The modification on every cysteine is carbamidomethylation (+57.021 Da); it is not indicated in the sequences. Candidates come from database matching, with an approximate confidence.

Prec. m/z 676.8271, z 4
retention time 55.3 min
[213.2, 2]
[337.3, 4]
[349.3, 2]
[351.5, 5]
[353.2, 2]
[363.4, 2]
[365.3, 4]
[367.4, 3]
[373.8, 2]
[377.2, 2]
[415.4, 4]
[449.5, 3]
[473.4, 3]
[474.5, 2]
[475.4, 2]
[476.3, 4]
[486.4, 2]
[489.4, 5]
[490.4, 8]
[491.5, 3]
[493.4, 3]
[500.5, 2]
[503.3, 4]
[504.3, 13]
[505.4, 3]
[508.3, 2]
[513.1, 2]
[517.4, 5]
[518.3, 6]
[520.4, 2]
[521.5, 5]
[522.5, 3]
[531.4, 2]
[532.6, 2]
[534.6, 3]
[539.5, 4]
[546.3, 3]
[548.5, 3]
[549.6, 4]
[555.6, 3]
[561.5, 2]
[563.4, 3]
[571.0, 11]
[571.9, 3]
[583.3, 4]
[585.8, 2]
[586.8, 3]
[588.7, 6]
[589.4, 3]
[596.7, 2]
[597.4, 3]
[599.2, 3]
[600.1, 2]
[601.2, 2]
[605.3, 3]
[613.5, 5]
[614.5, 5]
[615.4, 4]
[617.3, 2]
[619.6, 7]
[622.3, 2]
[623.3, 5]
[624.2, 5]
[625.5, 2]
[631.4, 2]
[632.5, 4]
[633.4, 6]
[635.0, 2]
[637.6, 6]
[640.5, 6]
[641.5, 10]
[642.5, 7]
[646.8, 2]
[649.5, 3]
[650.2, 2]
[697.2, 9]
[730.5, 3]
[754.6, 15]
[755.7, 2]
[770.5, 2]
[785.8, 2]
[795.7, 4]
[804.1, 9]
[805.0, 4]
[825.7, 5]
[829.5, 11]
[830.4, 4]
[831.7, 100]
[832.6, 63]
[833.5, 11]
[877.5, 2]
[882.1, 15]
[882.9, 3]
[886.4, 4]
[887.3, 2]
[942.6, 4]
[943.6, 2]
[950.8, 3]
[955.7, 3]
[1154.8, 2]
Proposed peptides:
1. IVPSPDWFVGVDSLDLCDGDRWR	99%
Formula: C121H178N32O37S; Matched intensity: 28%; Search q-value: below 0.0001; Source protein: Spondin-2 (SPON2, Q9BUD6); Protein positions: 155-177; Species: Homo sapiens; Stretches of unproven order: I1-V2, P3-F8, V9-G10, S13-D20, R21-R23
Ions assigned:
mz,ion
213.2,b2
517.4,y3
697.2,y11^2
754.6,y12^2
804.1,y13^2
831.7,y21^3
882.1,y15^2

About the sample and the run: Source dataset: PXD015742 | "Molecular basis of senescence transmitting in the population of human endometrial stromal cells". Sample origin: Homo sapiens. Sample conditions: strain: endometrial stromal cells from menstrual blood; material: conditioned medium (secretome); treatment: sublethal H2O2 oxidative stress (senescent); time: 7 days after oxidative stress; medium: serum-free DMEM/F12, 16 h conditioning. The peptides come from proteins digested with trypsin. MS used: LTQ Orbitrap Velos. Low-resolution MS/MS; allow 0.5 m/z on fragment masses.